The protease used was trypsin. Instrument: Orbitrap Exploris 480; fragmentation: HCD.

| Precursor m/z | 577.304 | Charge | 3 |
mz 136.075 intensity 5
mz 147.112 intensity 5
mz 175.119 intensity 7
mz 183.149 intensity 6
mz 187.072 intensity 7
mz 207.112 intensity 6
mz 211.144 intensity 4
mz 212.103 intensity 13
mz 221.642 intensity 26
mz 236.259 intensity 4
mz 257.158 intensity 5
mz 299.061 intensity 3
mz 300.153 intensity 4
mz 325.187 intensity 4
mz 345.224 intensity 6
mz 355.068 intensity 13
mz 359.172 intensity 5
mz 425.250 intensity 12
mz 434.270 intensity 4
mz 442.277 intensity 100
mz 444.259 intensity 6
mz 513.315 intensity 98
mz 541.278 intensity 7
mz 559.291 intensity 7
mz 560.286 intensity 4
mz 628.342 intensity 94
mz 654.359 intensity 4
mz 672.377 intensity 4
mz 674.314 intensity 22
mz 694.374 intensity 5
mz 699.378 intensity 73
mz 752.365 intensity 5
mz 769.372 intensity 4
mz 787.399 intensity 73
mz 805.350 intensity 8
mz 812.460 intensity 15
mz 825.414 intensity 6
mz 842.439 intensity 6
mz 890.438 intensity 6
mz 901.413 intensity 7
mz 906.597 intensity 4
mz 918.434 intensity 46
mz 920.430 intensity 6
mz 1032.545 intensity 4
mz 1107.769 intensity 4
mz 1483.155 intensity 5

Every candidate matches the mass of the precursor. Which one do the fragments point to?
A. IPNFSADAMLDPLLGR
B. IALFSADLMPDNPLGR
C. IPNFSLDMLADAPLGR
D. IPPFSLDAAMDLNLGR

C = IPNFSLDMLADAPLGR.

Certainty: very strong
Labelled peaks:
ion	m/z
y4	442.28
y5	513.32
y6	628.34
b7	787.40
y7	699.38
b8	918.43
y4^2	221.64
internal PNFSLD	674.31
y8	812.46
internal PN	212.10
y4-NH3	425.25
b5-H2O	541.28
y1	175.12
b8-NH3	901.41
b5	559.29
internal AD	187.07
y3	345.22
a2	183.15
internal PNF	359.17
y5^2	257.16
b6	672.38
internal LAD	300.15
b3	325.19
b2	211.14
b6-H2O	654.36